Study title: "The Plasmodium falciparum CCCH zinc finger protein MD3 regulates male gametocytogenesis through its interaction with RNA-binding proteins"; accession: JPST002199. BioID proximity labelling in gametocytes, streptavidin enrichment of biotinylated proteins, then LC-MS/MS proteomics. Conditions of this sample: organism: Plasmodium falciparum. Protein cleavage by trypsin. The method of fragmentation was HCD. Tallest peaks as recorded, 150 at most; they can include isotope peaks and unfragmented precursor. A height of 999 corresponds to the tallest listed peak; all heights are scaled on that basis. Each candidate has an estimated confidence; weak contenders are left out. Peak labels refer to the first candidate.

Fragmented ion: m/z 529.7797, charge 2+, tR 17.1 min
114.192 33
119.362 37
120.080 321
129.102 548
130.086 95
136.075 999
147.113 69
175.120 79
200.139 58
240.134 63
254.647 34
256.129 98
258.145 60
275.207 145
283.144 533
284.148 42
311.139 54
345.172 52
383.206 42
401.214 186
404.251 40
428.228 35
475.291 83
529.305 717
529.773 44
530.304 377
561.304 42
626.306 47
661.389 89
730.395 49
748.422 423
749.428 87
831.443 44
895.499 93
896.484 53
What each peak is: y1 147.113; y2 275.207; y3 404.251; y4 475.291; y6 661.389; y7 748.422; y8 895.499; b2 311.139; y1-18 129.102; y1-17 130.086; a2 283.144; EK-18 internal 240.134; EK internal 258.145; F immonium 120.080; Y immonium 136.075; a2+i 284.148; y7+i 749.428
Hits:
* YFSSVAEKK (prob. 99%)
Monoisotopic mass: 1057.5444 Da
Mass error: +0.4 ppm
Cleavages seen: 7 of 8
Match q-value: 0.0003
Residues whose order the peaks leave open: S4-V5